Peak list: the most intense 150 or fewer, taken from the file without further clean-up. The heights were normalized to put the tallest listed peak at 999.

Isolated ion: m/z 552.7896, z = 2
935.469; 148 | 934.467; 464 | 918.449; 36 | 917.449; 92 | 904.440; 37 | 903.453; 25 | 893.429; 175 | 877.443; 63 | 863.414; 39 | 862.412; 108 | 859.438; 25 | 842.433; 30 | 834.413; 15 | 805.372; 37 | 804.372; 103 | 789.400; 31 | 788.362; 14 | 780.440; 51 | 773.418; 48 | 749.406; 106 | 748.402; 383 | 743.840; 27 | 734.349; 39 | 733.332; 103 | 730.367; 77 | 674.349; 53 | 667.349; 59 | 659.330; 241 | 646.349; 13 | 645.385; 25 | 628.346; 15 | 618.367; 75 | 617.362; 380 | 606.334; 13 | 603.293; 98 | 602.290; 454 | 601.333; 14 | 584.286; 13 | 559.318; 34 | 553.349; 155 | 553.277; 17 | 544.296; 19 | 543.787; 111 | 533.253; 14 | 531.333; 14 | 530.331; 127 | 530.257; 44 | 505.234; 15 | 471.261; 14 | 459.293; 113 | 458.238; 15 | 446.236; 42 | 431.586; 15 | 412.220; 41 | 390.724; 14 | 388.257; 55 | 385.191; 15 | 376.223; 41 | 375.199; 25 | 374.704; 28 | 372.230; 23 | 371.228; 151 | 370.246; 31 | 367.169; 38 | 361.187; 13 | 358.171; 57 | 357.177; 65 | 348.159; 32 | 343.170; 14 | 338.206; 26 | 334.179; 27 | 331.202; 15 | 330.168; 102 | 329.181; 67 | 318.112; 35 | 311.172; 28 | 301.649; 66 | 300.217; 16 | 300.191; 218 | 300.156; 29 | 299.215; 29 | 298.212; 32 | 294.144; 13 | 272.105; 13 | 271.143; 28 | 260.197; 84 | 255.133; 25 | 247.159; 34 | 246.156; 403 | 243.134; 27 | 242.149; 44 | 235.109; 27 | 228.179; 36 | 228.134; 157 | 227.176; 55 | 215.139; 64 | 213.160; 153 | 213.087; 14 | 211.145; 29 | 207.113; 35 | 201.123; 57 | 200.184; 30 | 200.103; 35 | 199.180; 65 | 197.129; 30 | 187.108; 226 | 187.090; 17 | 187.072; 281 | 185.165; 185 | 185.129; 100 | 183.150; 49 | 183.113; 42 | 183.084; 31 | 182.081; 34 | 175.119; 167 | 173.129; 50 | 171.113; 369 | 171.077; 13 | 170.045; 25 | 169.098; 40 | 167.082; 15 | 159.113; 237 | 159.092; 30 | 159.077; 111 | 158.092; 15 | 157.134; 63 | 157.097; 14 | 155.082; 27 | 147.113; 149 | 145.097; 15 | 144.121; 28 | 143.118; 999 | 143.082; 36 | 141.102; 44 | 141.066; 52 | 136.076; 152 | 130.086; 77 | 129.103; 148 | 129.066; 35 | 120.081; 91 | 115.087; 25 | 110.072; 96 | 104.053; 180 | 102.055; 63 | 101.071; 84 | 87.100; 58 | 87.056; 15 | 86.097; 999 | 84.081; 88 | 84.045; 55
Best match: GLGEMSAAQLK (99%)
PTMs: none
Chemical formula: C46H81N13O16S
Calculated monoisotopic mass: 1103.5645 Da
Residues the ladder does not order: G1-L2
Labelled peaks: 147.113 y1 | 260.197 y2 | 388.257 y3 | 459.293 y4 | 530.331 y5 | 617.362 y6 | 748.402 y7 | 374.704 y7++ | 877.443 y8 | 934.467 y9 | 171.113 b2 | 228.134 b3 | 357.177 b4 | 129.103 y1-H2O | 130.086 y1-NH3 | 370.246 y3-H2O | 371.228 y3-NH3 | 859.438 y8-H2O | 917.449 y9-NH3 | 143.118 a2 | 329.181 a4 | 543.787 precursor-H2O++ | 115.087 internal AA-CO | 141.066 internal SA-H2O | 143.082 internal AA | 159.077 internal SA | 187.072 internal GE | 200.103 internal AQ | 242.149 internal QL | 300.156 internal LGE | 318.112 internal GEM | 358.171 internal SAAQ | 84.045 Imm-E-H2O | 84.081 Imm-K-NH3 | 86.097 Imm-L/I | 101.071 Imm-Q | 102.055 Imm-E | 104.053 Imm-M | 87.100 Imm-L/I 13C | 144.121 a2 13C | 372.230 y3-NH3 13C | 531.333 y5 13C | 618.367 y6 13C | 749.406 y7 13C | 918.449 y9-NH3 13C | 935.469 y9 13C

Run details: The sample was sourced from Methylocystis hydrogenophila. Proteolysis: trypsin. Measured on Q Exactive.